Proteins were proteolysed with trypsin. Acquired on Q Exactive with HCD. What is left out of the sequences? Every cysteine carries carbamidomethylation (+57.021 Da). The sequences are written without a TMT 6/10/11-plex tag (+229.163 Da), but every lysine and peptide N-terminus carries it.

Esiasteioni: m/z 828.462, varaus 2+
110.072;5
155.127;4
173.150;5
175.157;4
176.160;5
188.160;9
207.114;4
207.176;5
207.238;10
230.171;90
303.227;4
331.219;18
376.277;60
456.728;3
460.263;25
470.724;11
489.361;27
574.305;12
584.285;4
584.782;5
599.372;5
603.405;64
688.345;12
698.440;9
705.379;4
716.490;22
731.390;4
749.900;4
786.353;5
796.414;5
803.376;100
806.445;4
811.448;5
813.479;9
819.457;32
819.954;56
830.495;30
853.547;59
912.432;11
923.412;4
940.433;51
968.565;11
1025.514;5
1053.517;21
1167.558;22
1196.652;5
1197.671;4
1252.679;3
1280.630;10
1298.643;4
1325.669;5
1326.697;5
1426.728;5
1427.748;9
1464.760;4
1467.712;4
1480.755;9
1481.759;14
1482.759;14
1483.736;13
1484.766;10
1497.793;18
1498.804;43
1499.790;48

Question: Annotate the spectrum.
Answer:
y1: 376.277
y2: 489.361
y3: 603.405
y4: 716.490
y5: 853.547
y6: 968.565
y8: 1196.652
b1: 331.219
b2: 460.263
b3: 574.305
b4: 688.345
b5: 803.376
b6: 940.433
b6++: 470.724
b7: 1053.517
b8: 1167.558
b8++: 584.285
b5-NH3: 786.353
b6-NH3: 923.412
a1: 303.227
precursor-H2O++: 819.457
precursor-NH3++: 819.954
H immonium: 110.072
whole tag: 230.171
b8++ isotope: 584.782

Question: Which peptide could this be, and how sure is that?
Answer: TENNDHINLK 0.99

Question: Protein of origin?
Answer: Small ubiquitin-related modifier 2 (SUMO2, P61956), residues 12 to 21.

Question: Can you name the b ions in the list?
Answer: b1, b2, b3, b4, b5, b6, b7 and b8.